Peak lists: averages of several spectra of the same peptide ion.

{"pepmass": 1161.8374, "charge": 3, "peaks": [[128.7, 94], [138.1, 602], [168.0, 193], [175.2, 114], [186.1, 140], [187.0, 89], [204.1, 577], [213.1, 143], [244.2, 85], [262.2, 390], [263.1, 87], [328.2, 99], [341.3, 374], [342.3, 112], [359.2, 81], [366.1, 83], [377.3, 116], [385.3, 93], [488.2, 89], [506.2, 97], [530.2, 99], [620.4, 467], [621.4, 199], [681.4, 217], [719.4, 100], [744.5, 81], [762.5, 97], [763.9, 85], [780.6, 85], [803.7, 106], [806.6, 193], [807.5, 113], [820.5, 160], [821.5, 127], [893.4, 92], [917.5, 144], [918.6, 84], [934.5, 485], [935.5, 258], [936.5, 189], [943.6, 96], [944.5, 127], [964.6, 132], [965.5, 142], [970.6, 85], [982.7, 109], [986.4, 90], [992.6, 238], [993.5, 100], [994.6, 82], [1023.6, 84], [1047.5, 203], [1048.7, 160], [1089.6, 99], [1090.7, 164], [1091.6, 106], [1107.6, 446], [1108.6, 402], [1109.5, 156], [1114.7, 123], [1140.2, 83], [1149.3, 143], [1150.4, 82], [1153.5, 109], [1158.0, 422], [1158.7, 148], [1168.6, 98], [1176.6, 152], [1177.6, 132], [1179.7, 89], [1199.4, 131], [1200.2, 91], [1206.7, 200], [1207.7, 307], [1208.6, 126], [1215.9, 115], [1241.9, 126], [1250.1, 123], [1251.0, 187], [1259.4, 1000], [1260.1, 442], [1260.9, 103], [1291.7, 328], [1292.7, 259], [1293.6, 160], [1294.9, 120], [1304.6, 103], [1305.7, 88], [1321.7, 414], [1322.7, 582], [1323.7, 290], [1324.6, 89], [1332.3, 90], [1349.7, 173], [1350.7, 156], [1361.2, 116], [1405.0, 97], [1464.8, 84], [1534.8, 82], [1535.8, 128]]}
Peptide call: RLDEYESVDVDPDAMDNN[Deamidated]IDEINTVNEDSR
Confidence: toss-up, 50%
Not ruled out: RLDEYESVDVDPDAMDN[Deamidated]NIDEINTVNEDSR, toss-up, 40%; RLDEYESVDVDPDAMDNNIDEIN[Deamidated]TVNEDSR, long shot, 5%
Positional isomers that this scan does not fully resolve.
Peak annotations for the first candidate: 175.2 (y1), 244.2 (y2-H2O), 262.2 (y2), 377.3 (y3), 385.3 (b3), 506.2 (y4), 620.4 (y5), 621.4 (y5 isotope), 719.4 (y6), 806.6 (b6), 807.5 (b6 isotope), 820.5 (y7), 893.4 (b7), 934.5 (y8), 935.5 (y8 isotope), 992.6 (b8), 993.5 (b8 isotope), 1047.5 (y9), 1048.7 (y9 isotope), 1089.6 (b9-H2O), 1107.6 (b9), 1158.7 (y10-H2O), 1176.6 (y10), 1177.6 (y10 isotope), 1206.7 (b10), 1291.7 (y11), 1292.7 (y11 isotope), 1304.6 (b11-NH3), 1305.7 (b11-NH3 isotope), 1321.7 (b11)

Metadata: Sample source (organism): Zea mays. Fragment ions were generated by HCD. Fragments were measured at unit resolution, so match them within 0.5 m/z.